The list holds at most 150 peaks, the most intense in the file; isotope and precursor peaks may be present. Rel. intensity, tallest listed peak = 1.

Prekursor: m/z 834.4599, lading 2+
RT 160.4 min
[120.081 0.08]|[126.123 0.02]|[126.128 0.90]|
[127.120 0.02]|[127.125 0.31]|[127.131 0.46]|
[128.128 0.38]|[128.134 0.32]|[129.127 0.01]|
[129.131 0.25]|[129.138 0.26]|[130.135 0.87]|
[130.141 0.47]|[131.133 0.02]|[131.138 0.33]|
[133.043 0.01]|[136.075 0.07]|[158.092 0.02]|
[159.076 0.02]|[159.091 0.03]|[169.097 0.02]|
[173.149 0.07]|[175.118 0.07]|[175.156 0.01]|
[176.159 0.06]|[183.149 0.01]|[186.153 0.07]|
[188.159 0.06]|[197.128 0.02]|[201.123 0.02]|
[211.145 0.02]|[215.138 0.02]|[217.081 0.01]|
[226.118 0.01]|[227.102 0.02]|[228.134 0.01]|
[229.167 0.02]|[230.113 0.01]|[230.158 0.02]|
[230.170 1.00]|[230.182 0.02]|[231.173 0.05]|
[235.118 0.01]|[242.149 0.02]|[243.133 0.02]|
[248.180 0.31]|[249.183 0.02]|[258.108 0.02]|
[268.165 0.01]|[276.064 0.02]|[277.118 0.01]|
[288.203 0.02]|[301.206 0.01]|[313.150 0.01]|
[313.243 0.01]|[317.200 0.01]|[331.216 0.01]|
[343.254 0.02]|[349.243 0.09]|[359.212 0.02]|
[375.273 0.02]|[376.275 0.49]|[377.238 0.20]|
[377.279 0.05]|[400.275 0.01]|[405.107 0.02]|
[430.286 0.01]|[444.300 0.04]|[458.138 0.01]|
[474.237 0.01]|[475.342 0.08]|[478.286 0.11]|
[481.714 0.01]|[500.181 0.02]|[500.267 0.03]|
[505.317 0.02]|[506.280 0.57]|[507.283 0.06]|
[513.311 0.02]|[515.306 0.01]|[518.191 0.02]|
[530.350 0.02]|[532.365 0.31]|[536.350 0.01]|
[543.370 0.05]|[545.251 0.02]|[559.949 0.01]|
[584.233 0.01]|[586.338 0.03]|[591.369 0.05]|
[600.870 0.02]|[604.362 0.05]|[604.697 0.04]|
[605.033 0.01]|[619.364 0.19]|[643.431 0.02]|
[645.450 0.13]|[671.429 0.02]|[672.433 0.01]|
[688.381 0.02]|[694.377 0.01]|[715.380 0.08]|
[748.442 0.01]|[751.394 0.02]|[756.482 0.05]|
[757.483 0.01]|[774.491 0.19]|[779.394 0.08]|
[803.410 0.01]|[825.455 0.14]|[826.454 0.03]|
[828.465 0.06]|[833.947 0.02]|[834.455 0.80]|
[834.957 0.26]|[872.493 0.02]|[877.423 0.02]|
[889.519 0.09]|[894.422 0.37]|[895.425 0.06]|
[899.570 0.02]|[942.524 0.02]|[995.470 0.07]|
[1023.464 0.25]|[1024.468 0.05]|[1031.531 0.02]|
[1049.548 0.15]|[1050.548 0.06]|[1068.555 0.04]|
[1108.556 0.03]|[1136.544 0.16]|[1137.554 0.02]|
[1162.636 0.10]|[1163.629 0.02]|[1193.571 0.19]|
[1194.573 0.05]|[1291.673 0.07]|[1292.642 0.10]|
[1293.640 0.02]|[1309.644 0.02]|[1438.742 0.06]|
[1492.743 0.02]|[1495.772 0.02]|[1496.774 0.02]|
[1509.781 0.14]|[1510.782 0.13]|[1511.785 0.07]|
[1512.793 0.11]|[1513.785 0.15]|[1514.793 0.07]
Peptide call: [TMT6plex]-FEIC[Carbamidomethyl]DELGVK[TMT6plex] (prob. 99%)
Monoisotopic mass: 1666.9006 Da; Precursor error: +2.8 ppm; Protein: Heterogeneous nuclear ribonucleoprotein L (HNRNPL, P14866); Residues whose order the peaks leave open: none
Fragment ions: 120.081 imm. F, 126.123 reporter, 126.128 reporter, 127.120 reporter, 127.125 reporter, 127.131 reporter, 128.128 reporter, 128.134 reporter, 129.127 reporter, 129.131 reporter, 129.138 reporter, 130.135 reporter, 130.141 reporter, 131.133 reporter, 131.138 reporter, 133.043 imm. C(cam), 215.138 internal-EI-CO, 230.170 intact tag, 231.173 intact tag isotope, 243.133 internal-EI, 276.064 internal-C[Carbamidomethyl]D, 349.243 a1, 376.275 y1, 377.238 b1, 377.279 y1 isotope, 405.107 internal-C[Carbamidomethyl]DE, 475.342 y2, 478.286 a2, 506.280 b2, 507.283 b2 isotope, 518.191 internal-EIC[Carbamidomethyl]D, 532.365 y3, 591.369 a3, 619.364 b3, 645.450 y4, 756.482 y5-H2O, 757.483 y5-H2O isotope, 774.491 y5, 779.394 b4, 825.455 p-H2O(2+), 834.455 p(2+), 834.957 p(2+) isotope, 872.493 y6-NH3, 889.519 y6, 894.422 b5, 895.425 b5 isotope, 995.470 a6, 1023.464 b6, 1024.468 b6 isotope, 1031.531 y7-H2O, 1049.548 y7, 1050.548 y7 isotope, 1108.556 a7, 1136.544 b7, 1137.554 b7 isotope, 1162.636 y8, 1163.629 y8 isotope, 1193.571 b8, 1194.573 b8 isotope, 1291.673 y9, 1292.642 b9, 1293.640 b9 isotope

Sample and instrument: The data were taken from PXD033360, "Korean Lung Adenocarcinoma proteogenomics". The specimen is from Homo sapiens. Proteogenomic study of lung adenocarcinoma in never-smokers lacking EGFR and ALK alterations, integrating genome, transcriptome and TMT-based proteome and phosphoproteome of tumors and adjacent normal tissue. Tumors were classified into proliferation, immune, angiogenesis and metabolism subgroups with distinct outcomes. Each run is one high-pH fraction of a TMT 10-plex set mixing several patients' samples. Sample conditions: material: lung tissue; clinical group: never-smoker lung adenocarcinoma without EGFR or ALK alteration; extract: tryptic peptides, high-pH reversed-phase fraction, global proteome; fraction: 15. enzyme=trypsin. The measurements used Q Exactive as the mass spectrometer and HCD for fragmentation.